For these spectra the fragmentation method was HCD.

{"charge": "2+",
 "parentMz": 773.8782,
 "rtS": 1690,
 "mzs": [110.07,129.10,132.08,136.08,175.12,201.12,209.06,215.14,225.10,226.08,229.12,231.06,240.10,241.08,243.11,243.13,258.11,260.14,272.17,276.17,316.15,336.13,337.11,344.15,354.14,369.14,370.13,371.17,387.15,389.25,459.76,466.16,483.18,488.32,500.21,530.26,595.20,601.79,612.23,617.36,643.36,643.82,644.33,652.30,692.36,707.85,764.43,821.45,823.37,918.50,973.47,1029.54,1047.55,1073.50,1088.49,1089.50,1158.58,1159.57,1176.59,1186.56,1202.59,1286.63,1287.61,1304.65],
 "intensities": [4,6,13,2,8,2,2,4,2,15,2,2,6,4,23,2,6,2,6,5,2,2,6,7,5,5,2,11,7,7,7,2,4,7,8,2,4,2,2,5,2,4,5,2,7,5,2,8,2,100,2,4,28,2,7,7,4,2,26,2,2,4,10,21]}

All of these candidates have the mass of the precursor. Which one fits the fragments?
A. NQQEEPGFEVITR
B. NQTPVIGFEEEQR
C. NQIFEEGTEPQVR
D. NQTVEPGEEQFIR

Option A: NQQEEPGFEVITR.

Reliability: 99%
What each peak is:
* 175.12 = y1
* 276.17 = y2
* 389.25 = y3
* 488.32 = y4
* 617.36 = y5
* 764.43 = y6
* 821.45 = y7
* 918.50 = y8
* 459.76 = y8^2
* 1047.55 = y9
* 1176.59 = y10
* 1304.65 = y11
* 243.11 = b2
* 371.17 = b3
* 500.21 = b4
* 1029.54 = y9-H2O
* 1158.58 = y10-H2O
* 1159.57 = y10-NH3
* 1286.63 = y11-H2O
* 1287.61 = y11-NH3
* 643.82 = y11-H2O^2
* 707.85 = y12-H2O^2
* 225.10 = b2-H2O
* 226.08 = b2-NH3
* 354.14 = b3-NH3
* 483.18 = b4-NH3
* 612.23 = b5-NH3
* 201.12 = int. EV-CO
* 215.14 = int. IT
* 229.12 = int. EV
* 240.10 = int. QE-H2O
* 258.11 = int. QE
* 369.14 = int. QEE-H2O
* 387.15 = int. QEE
* 530.26 = int. PGFEV
* 644.33 = y11-H2O^2 isotope